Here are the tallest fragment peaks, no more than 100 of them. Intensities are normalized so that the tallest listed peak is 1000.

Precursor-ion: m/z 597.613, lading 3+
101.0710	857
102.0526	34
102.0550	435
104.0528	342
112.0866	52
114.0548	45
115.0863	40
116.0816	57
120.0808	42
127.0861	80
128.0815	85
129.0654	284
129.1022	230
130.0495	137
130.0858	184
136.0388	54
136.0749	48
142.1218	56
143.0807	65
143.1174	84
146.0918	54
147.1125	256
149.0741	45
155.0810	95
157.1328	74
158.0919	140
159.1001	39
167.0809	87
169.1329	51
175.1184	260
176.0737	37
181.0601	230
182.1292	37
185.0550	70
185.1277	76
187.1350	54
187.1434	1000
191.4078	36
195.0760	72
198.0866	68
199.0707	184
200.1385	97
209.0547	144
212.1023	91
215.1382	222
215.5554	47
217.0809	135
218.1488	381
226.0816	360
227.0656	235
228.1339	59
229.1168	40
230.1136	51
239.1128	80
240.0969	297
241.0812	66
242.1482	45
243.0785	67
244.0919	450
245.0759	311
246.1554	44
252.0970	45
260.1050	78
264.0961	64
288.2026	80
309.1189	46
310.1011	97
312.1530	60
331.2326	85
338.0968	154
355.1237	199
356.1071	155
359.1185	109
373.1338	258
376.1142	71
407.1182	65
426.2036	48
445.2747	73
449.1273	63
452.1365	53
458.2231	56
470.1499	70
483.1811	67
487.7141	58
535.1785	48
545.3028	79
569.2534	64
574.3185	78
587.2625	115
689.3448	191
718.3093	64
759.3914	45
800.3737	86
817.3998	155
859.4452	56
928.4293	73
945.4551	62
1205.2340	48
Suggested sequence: TLQDEMQQQDENIAK (0.99)
Modifications: none
Calculated monoisotopic mass: 1789.8152 Da
Intensity explained: 46%
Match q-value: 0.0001
Observed mass: 1789.817 Da
Residues whose order the peaks leave open: T1-L2, Q3-D4
Ions assigned:
187.1434 → a2
101.0710 → Imm-Q
102.0550 → Imm-E
218.1488 → y2
104.0528 → Imm-M
373.1338 → internal QDE
147.1125 → y1
129.1022 → y1-H2O
215.1382 → b2
355.1237 → internal QDE-H2O
689.3448 → y6
130.0858 → y1-NH3
817.3998 → y7
587.2625 → b5
359.1185 → internal DEN
200.1385 → y2-H2O
800.3737 → y7-NH3
331.2326 → y3
574.3185 → y5
445.2747 → y4
928.4293 → y8-NH3
376.1142 → internal DEM
718.3093 → b6
569.2534 → b5-H2O
945.4551 → y8
458.2231 → b4

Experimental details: Sample from Brugia malayi. Conditions of this sample: material: whole worms; time: adult male; treatment: PNGase F deglycosylation in 18O water; extract: total tryptic peptides (no enrichment). Digestion: trypsin. Data were collected on Q Exactive.